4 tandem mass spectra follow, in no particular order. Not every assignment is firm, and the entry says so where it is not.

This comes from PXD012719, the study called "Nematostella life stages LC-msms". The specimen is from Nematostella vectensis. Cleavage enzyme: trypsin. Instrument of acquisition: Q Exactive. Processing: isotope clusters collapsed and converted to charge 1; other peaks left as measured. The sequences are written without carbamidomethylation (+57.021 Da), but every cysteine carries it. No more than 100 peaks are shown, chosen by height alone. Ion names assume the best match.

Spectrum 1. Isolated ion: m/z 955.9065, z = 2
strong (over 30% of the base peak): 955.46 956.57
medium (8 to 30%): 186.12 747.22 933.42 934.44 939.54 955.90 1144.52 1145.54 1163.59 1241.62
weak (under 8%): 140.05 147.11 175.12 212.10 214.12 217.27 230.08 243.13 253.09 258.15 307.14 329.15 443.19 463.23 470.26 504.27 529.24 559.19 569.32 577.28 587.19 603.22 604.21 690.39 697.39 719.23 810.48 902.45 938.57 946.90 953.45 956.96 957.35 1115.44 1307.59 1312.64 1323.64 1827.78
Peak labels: y1 at 147.11, a2 at 186.12, int(PN) at 212.10, b2 at 214.12, int(DN) at 230.08, y2 at 307.14, b3 at 329.15, b4 at 443.19, y4 at 463.23, y5 at 577.28, b5 at 603.22, y8 at 933.42, y10 at 1144.52, y10 13C at 1145.54, y11 at 1307.59
Sequence: NVDNCYPNPCVNGVCK via the M+1 peak
Assignment confidence: 99%
Chemical formula: C77H120N24O27S3 | Backbone bonds with an ion: 10 of 15 | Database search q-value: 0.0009 | Source protein: Sushi, von Willebrand factor type A, EGF and pentraxin domain-containing protein 1 (NEMVEDRAFT_v1g79796, A7RFK1) | Observed mass: 1909.798 Da (M+1 peak) | Order not fixed by the main ion series: N1-V2, P7-N8, P9-V11, G13-V14

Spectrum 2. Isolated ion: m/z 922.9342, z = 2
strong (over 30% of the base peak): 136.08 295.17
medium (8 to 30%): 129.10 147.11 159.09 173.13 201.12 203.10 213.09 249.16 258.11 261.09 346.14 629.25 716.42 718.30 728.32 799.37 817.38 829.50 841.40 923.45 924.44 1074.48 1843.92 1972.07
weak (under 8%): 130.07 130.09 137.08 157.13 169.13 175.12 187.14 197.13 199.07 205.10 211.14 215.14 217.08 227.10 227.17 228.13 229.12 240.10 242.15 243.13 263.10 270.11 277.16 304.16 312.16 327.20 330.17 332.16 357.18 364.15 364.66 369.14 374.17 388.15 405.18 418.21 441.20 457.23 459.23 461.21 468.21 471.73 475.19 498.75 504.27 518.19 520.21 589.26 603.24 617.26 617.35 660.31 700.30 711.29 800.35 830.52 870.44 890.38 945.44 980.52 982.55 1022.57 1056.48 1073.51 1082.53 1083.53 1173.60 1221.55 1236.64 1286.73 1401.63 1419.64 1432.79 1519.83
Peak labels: Y immonium at 136.08, Y immonium 13C at 137.08, a2 at 173.13, b2 at 201.12, y2-H2O at 277.16, y2 at 295.17, int(DTI-H2O) at 312.16, int(DTI) at 330.17, b3 at 332.16, int(FDT-H2O) at 346.14, int(QEV) at 357.18, int(FDT) at 364.15, int(LME) at 374.17, int(QEF) at 405.18, b4 at 461.21, int(MEQE) at 518.19, int(QEFD) at 520.21, b5 at 589.26, b6-H2O at 700.30, b6 at 718.30, b7-H2O at 799.37, b7-NH3 at 800.35, b7 at 817.38, b8 at 945.44, b9-H2O at 1056.48, b9 at 1074.48, b10 at 1221.55, b12-H2O at 1419.64
Sequence: SLMEQEVQEFDTIYL
Assignment confidence: 99%
Chemical formula: C82H125N17O29S | Backbone bonds with an ion: 10 of 14 | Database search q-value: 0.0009 | Source protein: FERM domain-containing protein (NEMVEDRAFT_v1g212713, A7SIB3) | Observed mass: 1843.854 Da | Order not fixed by the main ion series: S1-L2, D11-I13, Y14-L15

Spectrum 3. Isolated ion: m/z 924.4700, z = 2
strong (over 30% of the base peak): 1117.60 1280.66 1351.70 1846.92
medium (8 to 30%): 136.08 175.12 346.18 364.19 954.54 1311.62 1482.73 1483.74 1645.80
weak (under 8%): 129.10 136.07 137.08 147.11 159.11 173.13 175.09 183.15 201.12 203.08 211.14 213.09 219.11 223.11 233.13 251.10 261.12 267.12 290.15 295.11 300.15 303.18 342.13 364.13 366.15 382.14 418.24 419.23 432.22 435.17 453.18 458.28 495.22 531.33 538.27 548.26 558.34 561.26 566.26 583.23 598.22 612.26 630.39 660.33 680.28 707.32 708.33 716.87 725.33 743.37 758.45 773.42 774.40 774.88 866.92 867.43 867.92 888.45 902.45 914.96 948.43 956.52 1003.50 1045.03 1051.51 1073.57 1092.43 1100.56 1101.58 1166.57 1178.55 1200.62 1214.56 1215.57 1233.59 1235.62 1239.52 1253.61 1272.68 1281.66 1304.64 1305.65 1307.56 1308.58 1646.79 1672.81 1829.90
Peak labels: no ion series assigned
Sequence: not identified
Observed mass: 1846.925 Da

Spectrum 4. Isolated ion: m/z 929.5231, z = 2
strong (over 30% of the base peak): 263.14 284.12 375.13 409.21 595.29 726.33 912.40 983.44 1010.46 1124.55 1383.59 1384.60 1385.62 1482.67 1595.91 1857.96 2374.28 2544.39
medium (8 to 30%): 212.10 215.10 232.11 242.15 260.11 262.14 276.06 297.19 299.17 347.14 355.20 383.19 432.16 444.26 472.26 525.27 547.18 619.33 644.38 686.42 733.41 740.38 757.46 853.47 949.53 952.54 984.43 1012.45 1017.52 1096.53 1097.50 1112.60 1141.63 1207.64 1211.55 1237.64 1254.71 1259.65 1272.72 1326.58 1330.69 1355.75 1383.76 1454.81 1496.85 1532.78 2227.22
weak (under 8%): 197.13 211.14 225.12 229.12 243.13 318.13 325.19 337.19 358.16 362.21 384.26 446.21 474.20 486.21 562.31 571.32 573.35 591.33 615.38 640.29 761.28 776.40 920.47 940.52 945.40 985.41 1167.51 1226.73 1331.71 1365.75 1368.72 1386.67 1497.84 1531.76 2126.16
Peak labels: b2-NH3 at 211.14, y2 at 263.14, y3 at 362.21, b11-H2O 2+ at 562.31, b11 2+ at 571.32, b5 at 573.35, b6 at 644.38, b11 at 1141.63, b12 at 1254.71, a13 at 1355.75, b13-H2O at 1365.75, b13 at 1383.76, b14 at 1496.85, b14 13C at 1497.84, b15 at 1595.91
Sequence: KVLTMAPGLTELEIVPF
Assignment confidence: 85%
Chemical formula: C87H144N18O24S | Backbone bonds with an ion: 7 of 16 | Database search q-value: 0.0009 | Source protein: Uncharacterized protein (NEMVEDRAFT_v1g231946, A7RKZ0) | Observed mass: 1857.032 Da | Order not fixed by the main ion series: K1-M5, P7-E11, P16-F17